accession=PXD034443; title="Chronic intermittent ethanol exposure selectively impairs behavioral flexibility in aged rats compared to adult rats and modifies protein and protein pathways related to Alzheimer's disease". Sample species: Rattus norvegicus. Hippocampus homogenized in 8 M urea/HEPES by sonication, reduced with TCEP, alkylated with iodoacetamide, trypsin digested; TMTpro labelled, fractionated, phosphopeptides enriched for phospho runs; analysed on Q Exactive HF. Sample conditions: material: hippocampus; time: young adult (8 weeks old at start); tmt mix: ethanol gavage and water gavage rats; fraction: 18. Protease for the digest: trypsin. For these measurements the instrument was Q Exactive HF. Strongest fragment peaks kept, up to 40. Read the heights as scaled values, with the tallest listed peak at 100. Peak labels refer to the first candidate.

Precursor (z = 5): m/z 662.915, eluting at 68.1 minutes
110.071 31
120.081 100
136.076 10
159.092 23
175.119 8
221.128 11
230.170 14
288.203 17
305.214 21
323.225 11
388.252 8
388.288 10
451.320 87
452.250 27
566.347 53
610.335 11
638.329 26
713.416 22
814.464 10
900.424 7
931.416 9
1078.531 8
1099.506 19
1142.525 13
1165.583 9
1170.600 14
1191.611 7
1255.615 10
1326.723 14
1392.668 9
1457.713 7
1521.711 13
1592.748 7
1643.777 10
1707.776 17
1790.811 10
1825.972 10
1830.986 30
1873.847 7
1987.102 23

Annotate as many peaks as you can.
451.320 → y1 +K[TMTpro]
566.347 → y2 +D
713.416 → y3 +F
814.464 → y4 +T
452.250 → b1 +[TMTpro]-M[Oxidation]
638.329 → b2 +W
900.424 → b4 +FD
1142.525 → b6 +NQ
1255.615 → b7 +I
1392.668 → b8 +H
1521.711 → b9 +E
1592.748 → b10 +A
1707.776 → b11 +D
1078.531 → b6-CH4SO
1191.611 → b7-CH4SO
1457.713 → b9-CH4SO
1643.777 → b11-CH4SO
1790.811 → b12-H2O
610.335 → a2
110.071 → Imm-H
120.081 → Imm-F
159.092 → Imm-W
305.214 → tag ion

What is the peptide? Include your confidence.
- [TMTpro]-M[Oxidation]WFDNQIHEADTTEDQSGATFDK[TMTpro] - strong